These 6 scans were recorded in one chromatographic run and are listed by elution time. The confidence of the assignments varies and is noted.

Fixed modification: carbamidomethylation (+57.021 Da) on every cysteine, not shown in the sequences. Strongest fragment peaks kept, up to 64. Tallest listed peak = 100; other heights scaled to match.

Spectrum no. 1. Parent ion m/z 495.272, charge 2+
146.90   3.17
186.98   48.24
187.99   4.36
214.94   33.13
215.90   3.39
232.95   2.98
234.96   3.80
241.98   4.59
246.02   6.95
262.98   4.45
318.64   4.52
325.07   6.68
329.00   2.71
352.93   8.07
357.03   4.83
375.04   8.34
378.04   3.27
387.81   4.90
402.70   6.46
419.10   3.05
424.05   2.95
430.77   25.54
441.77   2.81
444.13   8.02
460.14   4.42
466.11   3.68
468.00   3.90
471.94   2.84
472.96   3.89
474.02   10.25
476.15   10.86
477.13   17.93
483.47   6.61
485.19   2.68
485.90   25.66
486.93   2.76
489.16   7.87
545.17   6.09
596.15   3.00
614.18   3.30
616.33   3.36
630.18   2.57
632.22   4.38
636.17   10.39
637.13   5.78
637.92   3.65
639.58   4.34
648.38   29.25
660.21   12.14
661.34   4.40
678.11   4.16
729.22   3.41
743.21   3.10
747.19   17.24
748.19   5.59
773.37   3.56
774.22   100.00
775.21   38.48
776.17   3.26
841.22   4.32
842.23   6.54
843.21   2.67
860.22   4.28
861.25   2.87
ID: TLNDAVEVK via the M+1 peak [high]
Cleavages seen: 7 of 8
Fragment ions: y1 146.90 | a2 186.98 | b2 214.94 | y2 246.02 | b3 329.00 | y3-H2O 357.03 | y3 375.04 | b4 or y8²⁺ 444.13 | y4 474.02 | precursor-H2O²⁺ 485.90 | y5 545.17 | b6-H2O 596.15 | b6 614.18 | y6 660.21 | y6 M+1 661.34 | b7 743.21 | y7 774.22 | y7 M+1 775.21 | b8 842.23 | b8 M+1 843.21

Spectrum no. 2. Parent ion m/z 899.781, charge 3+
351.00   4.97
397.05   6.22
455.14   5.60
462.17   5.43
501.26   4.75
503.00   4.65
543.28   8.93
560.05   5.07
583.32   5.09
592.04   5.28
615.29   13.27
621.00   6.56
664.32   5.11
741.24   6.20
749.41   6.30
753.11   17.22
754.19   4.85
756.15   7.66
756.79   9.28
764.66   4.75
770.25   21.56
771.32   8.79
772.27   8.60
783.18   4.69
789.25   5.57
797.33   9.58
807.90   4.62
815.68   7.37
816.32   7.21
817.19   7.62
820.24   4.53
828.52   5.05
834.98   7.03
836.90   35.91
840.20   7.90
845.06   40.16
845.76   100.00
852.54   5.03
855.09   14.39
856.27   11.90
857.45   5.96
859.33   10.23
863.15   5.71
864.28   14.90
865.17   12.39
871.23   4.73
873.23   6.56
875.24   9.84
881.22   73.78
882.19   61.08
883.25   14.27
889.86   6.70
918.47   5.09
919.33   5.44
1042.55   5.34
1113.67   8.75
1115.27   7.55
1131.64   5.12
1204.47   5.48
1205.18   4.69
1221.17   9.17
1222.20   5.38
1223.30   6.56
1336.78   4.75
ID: none found

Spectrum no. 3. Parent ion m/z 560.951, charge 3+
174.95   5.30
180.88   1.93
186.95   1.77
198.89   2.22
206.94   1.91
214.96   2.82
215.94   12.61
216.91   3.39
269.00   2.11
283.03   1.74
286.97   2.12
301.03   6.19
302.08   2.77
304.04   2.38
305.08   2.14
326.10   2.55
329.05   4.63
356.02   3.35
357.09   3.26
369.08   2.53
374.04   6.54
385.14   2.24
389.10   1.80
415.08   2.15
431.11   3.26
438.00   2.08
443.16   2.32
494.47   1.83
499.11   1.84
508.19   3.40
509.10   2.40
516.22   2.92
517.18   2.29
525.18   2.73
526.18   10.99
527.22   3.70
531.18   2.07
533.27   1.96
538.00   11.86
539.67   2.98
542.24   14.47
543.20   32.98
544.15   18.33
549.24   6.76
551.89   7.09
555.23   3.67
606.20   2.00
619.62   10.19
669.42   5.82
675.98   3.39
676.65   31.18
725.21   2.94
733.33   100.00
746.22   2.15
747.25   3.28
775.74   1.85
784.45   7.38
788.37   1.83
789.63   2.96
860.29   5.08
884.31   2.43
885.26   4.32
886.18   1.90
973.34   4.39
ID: none found

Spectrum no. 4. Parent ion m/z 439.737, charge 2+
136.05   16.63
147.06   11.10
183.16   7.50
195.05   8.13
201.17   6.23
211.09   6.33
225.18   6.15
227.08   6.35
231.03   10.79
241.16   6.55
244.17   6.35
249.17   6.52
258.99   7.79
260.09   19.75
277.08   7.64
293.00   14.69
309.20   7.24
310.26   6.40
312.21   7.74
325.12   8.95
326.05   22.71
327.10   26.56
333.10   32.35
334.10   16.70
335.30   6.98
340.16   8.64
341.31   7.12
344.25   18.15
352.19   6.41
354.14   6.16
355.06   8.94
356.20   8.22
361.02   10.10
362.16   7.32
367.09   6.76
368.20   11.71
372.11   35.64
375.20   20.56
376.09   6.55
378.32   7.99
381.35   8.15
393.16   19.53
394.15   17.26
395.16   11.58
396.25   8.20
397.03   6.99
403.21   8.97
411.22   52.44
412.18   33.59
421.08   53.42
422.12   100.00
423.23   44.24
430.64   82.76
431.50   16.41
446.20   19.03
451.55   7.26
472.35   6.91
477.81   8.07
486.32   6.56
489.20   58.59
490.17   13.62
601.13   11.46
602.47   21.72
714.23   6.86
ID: [+42.0106]-ANLYDLK [low]
Fragment ions: imm. Y 136.05 | y1 147.06 | b2-NH3 211.09 | y2 260.09 | y3 375.20 | y3 M+1 376.09 | precursor-H2O²⁺ 430.64 | b4-H2O 486.32 | b5-H2O 601.13 | b6-H2O 714.23

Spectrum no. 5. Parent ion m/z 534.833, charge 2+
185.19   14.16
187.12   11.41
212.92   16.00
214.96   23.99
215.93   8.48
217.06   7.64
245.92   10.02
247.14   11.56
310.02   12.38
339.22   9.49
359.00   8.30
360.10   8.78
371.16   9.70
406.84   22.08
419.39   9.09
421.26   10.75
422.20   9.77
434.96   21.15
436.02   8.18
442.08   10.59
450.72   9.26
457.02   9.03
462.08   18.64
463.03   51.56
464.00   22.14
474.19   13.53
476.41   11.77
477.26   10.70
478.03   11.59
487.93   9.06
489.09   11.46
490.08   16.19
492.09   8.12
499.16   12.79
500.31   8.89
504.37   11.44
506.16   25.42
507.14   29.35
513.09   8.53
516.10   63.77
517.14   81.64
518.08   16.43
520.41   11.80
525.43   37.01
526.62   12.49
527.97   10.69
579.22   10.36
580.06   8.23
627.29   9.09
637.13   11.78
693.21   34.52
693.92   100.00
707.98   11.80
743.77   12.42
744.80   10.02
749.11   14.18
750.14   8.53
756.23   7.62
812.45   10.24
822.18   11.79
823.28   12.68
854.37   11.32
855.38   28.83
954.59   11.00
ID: none found

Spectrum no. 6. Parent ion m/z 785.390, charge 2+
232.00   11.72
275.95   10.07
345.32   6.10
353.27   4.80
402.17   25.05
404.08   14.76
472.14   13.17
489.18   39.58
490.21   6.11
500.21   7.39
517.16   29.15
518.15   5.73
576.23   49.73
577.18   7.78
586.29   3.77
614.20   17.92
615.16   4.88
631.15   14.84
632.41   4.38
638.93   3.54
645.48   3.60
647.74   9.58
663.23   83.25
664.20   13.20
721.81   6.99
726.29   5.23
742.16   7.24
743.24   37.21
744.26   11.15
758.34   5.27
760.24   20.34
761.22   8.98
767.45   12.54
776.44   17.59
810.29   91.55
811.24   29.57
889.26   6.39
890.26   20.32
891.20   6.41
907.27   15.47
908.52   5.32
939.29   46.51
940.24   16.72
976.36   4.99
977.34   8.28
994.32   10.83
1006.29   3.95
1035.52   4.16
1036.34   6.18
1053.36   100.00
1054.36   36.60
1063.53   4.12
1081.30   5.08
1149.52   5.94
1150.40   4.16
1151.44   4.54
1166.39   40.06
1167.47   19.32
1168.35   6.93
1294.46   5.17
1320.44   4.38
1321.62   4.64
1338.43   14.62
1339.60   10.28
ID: unassigned

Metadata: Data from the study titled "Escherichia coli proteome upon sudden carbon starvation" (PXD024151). The origin of the sample is Escherichia coli. The study compares the proteome of Escherichia coli in exponential growth in LB with cells that were suddenly shifted to carbon-free M9 salts for 4 hours. Each condition has two biological replicates, analysed label-free. Experimental condition: material: cells. The protease here was trypsin. Mass spectrometer: LTQ Orbitrap Elite. Fragmentation method: CID. Expect fragment mass errors of up to 0.5 m/z.